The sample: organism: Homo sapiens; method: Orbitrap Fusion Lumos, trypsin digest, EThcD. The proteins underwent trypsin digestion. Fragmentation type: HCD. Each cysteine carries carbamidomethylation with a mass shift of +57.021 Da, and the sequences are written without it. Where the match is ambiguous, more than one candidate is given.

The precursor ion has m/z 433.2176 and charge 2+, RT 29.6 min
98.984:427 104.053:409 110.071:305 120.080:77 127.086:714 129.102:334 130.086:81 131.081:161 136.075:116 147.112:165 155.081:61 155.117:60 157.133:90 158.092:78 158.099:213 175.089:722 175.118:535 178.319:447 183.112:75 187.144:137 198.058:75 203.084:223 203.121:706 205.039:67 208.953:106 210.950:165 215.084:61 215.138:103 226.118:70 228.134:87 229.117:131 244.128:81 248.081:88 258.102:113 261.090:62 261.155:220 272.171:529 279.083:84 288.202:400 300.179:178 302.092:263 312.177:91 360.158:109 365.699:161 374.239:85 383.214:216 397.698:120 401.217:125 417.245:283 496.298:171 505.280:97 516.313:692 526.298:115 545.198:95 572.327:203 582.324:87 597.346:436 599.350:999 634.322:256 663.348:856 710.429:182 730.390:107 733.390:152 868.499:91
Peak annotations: 175.118 (y1 +R), 288.202 (y2 +I), 417.245 (y3 +E), 516.313 (y4 +V), 663.348 (y5 +M[+15.9949]), 397.698 (y6++ +M), 203.084 (b2 +AM), 158.092 (y1-NH3), 599.350 (y5-CH4SO), 730.390 (y6-CH4SO), 365.699 (y6-CH4SO++), 175.089 (a2), 401.217 (precursor-CH4SO++), 104.053 (immonium M)
Top hit: AMM[+15.9949]VEIR - 99%
Mods: oxidation on M3
Molecular formula: C35H64N10O11S2
Calculated monoisotopic mass: 864.4197 Da
Error: +1.0 ppm
Matched intensity: 39%
Neutral mass: 864.421 Da
Probable co-eluting peptide: MVEMLNK, charge 2, m/z 432.72; its peaks: 147.112 (y1), 261.155 (y2), 360.158 (b3), 374.239 (y3), 505.280 (y4), 634.322 (y5), 733.390 (y6)